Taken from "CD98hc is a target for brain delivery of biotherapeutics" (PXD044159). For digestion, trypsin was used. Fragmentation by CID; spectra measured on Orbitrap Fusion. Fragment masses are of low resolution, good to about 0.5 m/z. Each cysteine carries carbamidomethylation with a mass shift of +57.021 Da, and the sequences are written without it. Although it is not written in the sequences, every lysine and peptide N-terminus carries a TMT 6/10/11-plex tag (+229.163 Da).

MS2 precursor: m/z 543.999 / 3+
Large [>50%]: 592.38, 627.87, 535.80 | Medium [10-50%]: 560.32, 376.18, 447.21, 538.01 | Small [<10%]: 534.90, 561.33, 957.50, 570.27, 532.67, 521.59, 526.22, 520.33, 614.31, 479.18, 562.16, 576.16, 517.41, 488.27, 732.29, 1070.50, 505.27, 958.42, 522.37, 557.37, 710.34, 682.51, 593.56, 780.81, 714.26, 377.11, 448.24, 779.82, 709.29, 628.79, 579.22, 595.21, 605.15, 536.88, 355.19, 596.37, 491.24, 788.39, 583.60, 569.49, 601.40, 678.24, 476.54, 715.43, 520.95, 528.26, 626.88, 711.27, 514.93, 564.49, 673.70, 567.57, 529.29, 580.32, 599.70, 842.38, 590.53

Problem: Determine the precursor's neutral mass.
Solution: A neutral mass of 1628.975 Da follows from (m/z − 1.00728) × 3.

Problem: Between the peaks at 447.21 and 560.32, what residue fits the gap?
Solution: The observed gap, 113.11, agrees with the residue mass of leucine or isoleucine (L/I), 113.08.

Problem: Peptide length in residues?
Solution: It has 10 residues.

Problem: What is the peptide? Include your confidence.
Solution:
* LEELQDILAK (90%)

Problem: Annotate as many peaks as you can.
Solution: y1 at 376.18; y1 M+1 at 377.11; y2 at 447.21; y2 M+1 at 448.24; b6^2 at 479.18; b7^2 at 535.80; precursor-18^3 at 538.01; y3 at 560.32; y3 M+1 at 561.33; b8^2 at 592.38; b9^2 at 627.87; b4 at 714.26; b4 M+1 at 715.43; b6 at 957.50; b6 M+1 at 958.42; b7 at 1070.50

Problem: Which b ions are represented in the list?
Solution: b4, b6, b7, b8 and b9.